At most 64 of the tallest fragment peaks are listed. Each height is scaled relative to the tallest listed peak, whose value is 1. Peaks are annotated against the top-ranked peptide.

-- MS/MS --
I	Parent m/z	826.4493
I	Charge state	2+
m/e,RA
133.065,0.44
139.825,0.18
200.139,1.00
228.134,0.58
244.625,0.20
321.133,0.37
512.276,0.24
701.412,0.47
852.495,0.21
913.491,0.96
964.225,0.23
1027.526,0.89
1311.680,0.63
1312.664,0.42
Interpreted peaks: 701.41 -> y6; 913.49 -> y8 +PD; 1027.53 -> y9 +N; 1311.68 -> y12 +GNI; 228.13 -> b2 +NI; 512.28 -> b5 +IGN; 200.14 -> a2
Suggested sequence: NIIGNINPDWIGGIR
Posterior probability: 90%
PTMs: none
Formula: C74H118N22O21
Matched intensity: 70%
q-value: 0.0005
Protein match: SusC-like TonB-dependent receptor (Fjoh_0403, A5FMY7)
Location: 890-904

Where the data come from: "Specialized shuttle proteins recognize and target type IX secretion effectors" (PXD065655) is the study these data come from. The sample material stems from Flavobacterium johnsoniae. Experimental condition: strain: CJ1827 (streptomycin-resistant derivative of ATCC 17061); material: cell lysate; medium: Casitone Yeast Extract (CYE); extract: anti-GFP co-immunoprecipitation after DSSO cross-linking. Proteins were digested with trypsin. Instrument: Q Exactive Plus. Where isotope peaks gave a fragment's charge, it was converted to its singly charged m/z.